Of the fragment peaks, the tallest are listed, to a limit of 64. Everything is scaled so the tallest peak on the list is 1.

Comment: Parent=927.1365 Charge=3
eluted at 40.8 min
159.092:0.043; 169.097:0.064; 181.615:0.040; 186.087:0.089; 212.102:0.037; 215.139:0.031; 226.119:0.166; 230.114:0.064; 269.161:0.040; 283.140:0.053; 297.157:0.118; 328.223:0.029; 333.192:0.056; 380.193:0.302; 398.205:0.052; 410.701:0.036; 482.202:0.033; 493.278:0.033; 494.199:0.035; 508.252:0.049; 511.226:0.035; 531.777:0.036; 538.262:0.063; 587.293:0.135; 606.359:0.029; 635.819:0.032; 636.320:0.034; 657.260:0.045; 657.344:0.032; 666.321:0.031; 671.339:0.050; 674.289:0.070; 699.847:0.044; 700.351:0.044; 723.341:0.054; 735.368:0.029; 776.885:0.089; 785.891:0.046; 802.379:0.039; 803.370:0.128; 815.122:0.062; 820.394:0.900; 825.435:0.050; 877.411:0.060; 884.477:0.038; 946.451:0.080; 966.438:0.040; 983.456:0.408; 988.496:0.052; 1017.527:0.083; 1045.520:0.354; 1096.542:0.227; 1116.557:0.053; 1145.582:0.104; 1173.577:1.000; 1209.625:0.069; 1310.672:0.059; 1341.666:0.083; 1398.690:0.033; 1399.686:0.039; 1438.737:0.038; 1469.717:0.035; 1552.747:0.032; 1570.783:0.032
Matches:
* [+57.0215]-AGYGPRWTVQPAGATLLYPGQNNYK (prob. 55%)
* another sequence or form (prob. 45%)
Assigned peaks: 159.092 (imm W) | 169.097 (internal-PA) | 186.087 (b2) | 212.102 (internal-GAT-H2O) | 215.139 (internal-TL) | 226.119 (internal-QP) | 230.114 (internal-GAT) | 283.140 (internal-PGQ) | 297.157 (internal-QPA) | 328.223 (internal-TLL) | 398.205 (internal-PAGAT) | 410.701 (y7^2) | 511.226 (internal-PGQNN) | 538.262 (y4) | 587.293 (b10^2) | 635.819 (b11^2) | 636.320 (b11^2 iso1) | 666.321 (y5) | 671.339 (b12^2) | 674.289 (internal-PGQNNY) | 699.847 (b13^2) | 700.351 (b13^2 iso1) | 723.341 (y6) | 735.368 (b14^2) | 776.885 (b15-H2O^2) | 785.891 (b15^2) | 803.370 (y7-NH3) | 820.394 (y7) | 946.451 (b8) | 966.438 (y8-NH3) | 983.456 (y8) | 1017.527 (a9) | 1045.520 (b9) | 1096.542 (y9) | 1145.582 (a10) | 1173.577 (b10) | 1209.625 (y10) | 1310.672 (y11) | 1341.666 (b12) | 1398.690 (b13) | 1399.686 (b13 iso1) | 1438.737 (y13) | 1469.717 (b14) | 1570.783 (b15)

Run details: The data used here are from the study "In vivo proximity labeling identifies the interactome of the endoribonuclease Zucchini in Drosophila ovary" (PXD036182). The sample comes from Drosophila melanogaster. The sample: material: ovary; extract: streptavidin-enriched biotinylated peptides. Cleavage enzyme: trypsin. Data were collected with HCD fragmentation on Orbitrap Eclipse.